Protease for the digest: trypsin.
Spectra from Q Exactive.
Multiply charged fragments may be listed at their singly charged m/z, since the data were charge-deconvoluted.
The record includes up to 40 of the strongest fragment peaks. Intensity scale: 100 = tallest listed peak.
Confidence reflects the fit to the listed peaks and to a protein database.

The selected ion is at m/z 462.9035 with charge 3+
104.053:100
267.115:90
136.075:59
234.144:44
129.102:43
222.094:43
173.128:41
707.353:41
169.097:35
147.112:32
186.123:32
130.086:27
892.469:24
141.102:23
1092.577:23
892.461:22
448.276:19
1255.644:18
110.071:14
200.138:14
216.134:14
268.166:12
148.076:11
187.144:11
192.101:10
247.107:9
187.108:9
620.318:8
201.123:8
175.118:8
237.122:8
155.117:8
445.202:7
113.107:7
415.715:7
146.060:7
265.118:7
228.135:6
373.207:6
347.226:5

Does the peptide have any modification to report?
Yes, the peptide is modified: carbamidomethylation on K5.

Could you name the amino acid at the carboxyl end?
Lysine [K].

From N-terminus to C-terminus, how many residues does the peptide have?
12 residues.

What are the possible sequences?
MYTVK(+57.02)SGDTLSK [90%]

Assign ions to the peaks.
imm. M	104.053
a2	267.115
imm. Y	136.075
y2	234.144
y1-18	129.102
int TV-28	173.128
y7	707.353
y1	147.112
y1-17	130.086
y8	892.469
y10	1092.577
y4	448.276
y11	1255.644
y2-18	216.134
int YT-18	247.107
y6	620.318
int TV	201.123
int YT-28	237.122
int K(+57.02)SGD	445.202
int YT	265.118
y3	347.226

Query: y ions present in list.
y1, y2, y3, y4, y6, y7, y8, y10 and y11.

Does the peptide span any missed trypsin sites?
No missed cleavages.